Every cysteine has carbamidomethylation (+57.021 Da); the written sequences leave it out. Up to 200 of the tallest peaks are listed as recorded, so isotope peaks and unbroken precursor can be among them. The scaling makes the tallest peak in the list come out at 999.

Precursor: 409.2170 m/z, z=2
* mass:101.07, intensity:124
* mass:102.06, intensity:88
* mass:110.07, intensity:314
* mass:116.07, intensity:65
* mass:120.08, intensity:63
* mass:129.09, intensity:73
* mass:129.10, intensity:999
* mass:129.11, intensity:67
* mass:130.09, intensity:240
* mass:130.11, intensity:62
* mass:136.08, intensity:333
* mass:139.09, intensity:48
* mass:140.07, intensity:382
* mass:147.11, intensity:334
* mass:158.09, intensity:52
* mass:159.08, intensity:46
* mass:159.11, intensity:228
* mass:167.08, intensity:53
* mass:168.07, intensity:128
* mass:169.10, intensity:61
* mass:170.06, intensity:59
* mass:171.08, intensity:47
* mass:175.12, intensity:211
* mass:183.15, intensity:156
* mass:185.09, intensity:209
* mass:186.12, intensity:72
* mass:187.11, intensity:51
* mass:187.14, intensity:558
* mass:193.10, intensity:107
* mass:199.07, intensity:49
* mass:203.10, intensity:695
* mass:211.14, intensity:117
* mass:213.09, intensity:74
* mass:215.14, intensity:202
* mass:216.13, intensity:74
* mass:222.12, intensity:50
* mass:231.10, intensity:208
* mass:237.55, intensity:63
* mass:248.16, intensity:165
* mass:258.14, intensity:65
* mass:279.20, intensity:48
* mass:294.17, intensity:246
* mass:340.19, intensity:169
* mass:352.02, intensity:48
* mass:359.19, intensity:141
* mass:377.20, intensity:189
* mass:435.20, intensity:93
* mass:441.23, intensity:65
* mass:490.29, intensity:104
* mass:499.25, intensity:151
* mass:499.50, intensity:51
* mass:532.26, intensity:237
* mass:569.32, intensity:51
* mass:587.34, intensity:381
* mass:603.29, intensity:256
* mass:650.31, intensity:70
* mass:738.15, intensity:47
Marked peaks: {"147.11": "y1", "248.16": "y2", "377.20": "y3", "490.29": "y4", "587.34": "y5", "294.17": "y5(2+)", "231.10": "b2", "441.23": "b4", "129.10": "y1-18", "130.09": "y1-17", "359.19": "y3-18", "213.09": "b2-18", "203.10": "a2", "340.19": "internal EPI", "102.06": "imm. E", "130.11": "y1-18 iso1"}
Interpretation: TEPIETK (prob. 98%)
Molecular formula: C35H60N8O14
Measured neutral mass: 816.419 Da

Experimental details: Taxonomy: Homo sapiens. Sample details: strain: HEK293; material: cultured cells; genotype: expressing wild-type SELENON (FLAG-tagged); treatment: sodium selenite; dose: 1 µM; extract: whole-cell lysate, gel-separated. Cleaved with trypsin. Acquisition details: instrument Q Exactive, fragmentation HCD.